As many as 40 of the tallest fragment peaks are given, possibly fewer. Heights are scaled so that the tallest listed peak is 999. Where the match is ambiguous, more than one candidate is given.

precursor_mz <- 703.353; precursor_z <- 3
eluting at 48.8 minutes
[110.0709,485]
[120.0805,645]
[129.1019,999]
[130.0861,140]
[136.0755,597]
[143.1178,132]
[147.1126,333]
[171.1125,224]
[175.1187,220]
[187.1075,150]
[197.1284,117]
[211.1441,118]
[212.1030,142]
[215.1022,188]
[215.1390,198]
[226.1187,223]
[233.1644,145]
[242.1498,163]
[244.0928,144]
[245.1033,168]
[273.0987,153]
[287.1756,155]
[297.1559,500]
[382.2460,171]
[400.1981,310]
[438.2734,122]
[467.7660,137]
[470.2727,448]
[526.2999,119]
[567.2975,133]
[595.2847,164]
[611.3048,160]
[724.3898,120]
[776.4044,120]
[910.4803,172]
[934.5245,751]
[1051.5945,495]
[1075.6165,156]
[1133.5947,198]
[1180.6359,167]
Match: VDVNEEEIEPFLKDIYR (confidence 0.90)
Elemental formula: C95H146N22O32
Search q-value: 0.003
Observed mass: 2107.037 Da
Fragment matches: 120.08 = immonium F | 136.08 = immonium Y | 1051.59 = y8 | 175.12 = y1 | 215.10 = b2 | 1180.64 = y9 | 187.11 = a2 | 776.40 = y12²⁺ | 526.30 = y8²⁺

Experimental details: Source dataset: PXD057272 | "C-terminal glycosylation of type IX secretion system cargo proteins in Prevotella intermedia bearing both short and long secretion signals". Species: Prevotella intermedia ATCC 25611 = DSM 20706. Sample details: strain: ATCC 25611; medium: brain-heart infusion and tryptic soy broth with hemin, vitamin K and cysteine; time: 24 h growth. Enzymatic digestion was performed using trypsin. The mass spectrometer was Orbitrap Fusion Lumos.